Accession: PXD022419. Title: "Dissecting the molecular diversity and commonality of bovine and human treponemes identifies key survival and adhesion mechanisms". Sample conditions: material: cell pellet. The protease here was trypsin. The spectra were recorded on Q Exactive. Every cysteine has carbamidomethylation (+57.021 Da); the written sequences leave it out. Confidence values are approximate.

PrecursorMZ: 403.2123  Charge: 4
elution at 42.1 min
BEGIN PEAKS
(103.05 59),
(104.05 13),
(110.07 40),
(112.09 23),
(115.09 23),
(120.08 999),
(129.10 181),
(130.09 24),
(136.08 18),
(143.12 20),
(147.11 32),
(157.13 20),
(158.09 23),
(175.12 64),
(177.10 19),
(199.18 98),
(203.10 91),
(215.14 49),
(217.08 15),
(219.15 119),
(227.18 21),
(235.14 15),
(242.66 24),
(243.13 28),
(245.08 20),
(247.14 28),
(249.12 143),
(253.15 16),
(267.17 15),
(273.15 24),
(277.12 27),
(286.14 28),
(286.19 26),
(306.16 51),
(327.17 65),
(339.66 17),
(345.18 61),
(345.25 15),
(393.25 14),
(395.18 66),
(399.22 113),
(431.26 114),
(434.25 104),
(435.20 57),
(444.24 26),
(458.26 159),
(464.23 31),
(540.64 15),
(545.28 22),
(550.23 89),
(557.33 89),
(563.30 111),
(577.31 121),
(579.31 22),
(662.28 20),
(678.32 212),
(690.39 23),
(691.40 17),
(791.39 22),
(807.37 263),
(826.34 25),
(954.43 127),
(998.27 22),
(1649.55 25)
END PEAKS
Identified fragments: 147.11 (y1); 434.25 (y3); 563.30 (y4); 678.32 (y5); 339.66 (y5^2); 807.37 (y6); 954.43 (y7); 345.18 (b3); 458.26 (b4); 557.33 (b5); 129.10 (y1-H2O); 130.09 (y1-NH3); 286.19 (y2-NH3); 545.28 (y4-H2O); 273.15 (y4-H2O^2); 395.18 (y6-H2O^2); 327.17 (b3-H2O); 215.14 (internal EL-CO); 217.08 (internal ED-CO); 219.15 (internal VF-CO); 243.13 (internal EL); 245.08 (internal ED); 247.14 (internal VF); 249.12 (internal FE-CO); 277.12 (internal FE); 104.05 (immonium M); 112.09 (immonium R-NH3); 120.08 (immonium F)
Peptide: SKELVVFEDEMRK
Match probability: 0.99
Formula: C70H116N18O23S | Precursor error: +1.2 ppm | Matched intensity: 68% | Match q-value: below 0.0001